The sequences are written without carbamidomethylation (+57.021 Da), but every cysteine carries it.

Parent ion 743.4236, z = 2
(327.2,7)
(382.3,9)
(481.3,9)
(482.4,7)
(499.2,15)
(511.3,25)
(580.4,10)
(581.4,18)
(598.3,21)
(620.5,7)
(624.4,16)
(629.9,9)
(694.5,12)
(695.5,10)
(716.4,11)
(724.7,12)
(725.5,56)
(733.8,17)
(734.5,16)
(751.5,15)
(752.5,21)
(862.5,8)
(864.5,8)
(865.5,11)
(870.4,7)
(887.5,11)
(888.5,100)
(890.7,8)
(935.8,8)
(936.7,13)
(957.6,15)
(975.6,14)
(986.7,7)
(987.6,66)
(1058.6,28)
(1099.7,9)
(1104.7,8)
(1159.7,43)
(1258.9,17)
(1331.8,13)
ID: NLVTAVRDNDKLK
ID confidence: 0.90
Alternatives: n/a
Formula: C63H112N20O21 | Monoisotopic mass: 1484.8311 Da | Mass error: +1.0 ppm | Intensity explained: 51% | Neutral mass: 1484.833 Da | Residues the ladder does not order: N1-L2, R7-K13
Ions assigned:
| m/z | ion |
|---|---|
| 327.2 | b3 |
| 481.3 | b5-H2O |
| 499.2 | b5 |
| 580.4 | b6-H2O or y10 2+ |
| 581.4 | b6-NH3 |
| 598.3 | b6 |
| 629.9 | y11 2+ |
| 734.5 | precursor-H2O 2+ |
| 870.4 | y7-H2O |
| 888.5 | y7 |
| 987.6 | y8 |
| 1058.6 | y9 |
| 1159.7 | y10 |
| 1258.9 | y11 |

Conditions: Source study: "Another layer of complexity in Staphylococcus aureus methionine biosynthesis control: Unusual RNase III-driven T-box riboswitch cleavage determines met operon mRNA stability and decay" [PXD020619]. Sample organism: Staphylococcus aureus subsp. aureus str. Newman. Sample conditions: strain: Newman; material: cells; medium: chemically defined medium without methionine; treatment: methionine addition after methionine deprivation; dose: 10 mM methionine. Cleavage enzyme: trypsin. Fragment m/z values are accurate only to about 0.5.